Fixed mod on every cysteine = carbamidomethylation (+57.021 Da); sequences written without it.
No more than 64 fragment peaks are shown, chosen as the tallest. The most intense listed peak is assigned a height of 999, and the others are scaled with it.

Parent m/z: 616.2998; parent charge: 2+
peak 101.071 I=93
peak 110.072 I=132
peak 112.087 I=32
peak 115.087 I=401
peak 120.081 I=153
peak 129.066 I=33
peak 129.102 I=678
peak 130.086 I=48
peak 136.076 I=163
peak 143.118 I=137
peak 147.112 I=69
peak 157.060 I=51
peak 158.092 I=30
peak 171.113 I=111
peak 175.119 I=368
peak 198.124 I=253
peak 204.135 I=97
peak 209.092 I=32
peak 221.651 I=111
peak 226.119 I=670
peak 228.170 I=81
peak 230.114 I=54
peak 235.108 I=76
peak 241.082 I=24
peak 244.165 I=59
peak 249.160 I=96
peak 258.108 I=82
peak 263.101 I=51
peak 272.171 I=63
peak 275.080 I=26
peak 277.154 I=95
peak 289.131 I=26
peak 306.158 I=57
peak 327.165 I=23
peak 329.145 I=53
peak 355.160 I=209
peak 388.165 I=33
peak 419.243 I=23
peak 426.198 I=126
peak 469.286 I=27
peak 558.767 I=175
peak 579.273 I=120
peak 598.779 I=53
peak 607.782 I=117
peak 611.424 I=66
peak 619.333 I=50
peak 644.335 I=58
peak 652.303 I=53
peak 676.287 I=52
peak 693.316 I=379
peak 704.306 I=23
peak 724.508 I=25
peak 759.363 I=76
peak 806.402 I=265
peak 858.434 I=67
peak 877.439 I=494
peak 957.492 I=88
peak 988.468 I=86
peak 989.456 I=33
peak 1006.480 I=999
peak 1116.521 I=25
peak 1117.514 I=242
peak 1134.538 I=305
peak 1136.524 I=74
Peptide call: PQEAINCLMR [99%]
Mods: only the fixed ones
Molecular formula: C50H86N16O16S2
Matched intensity: 62%
Bond coverage: 9 of 9
Measured neutral mass: 1230.585 Da
Residues the ladder does not order: none
Identified fragments: 175.119 y1 +R | 306.158 y2 +M | 419.243 y3 +L | 579.273 y4 +C | 693.316 y5 +N | 806.402 y6 +I | 877.439 y7 +A | 1006.480 y8 +E | 1134.538 y9 +Q | 226.119 b2 +PQ | 355.160 b3 +E | 426.198 b4 +A | 158.092 y1-NH3 | 289.131 y2-NH3 | 676.287 y5-NH3 | 988.468 y8-H2O | 989.456 y8-NH3 | 1116.521 y9-H2O | 1117.514 y9-NH3 | 558.767 y9-H2O 2+ | 209.092 b2-NH3 | 198.124 a2 | 327.165 a3 | 607.782 p-NH3 2+ | 230.114 int(QE-CO) | 258.108 int(QE) | 275.080 int(NC) | 329.145 int(QEA) | 388.165 int(INC) | 101.071 imm Q | 112.087 imm R-NH3

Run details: The specimen is from Homo sapiens. Conditions of this sample: material: liver tissue; method: LC-MS/MS, Q Exactive HF. Precursor fragmentation: HCD.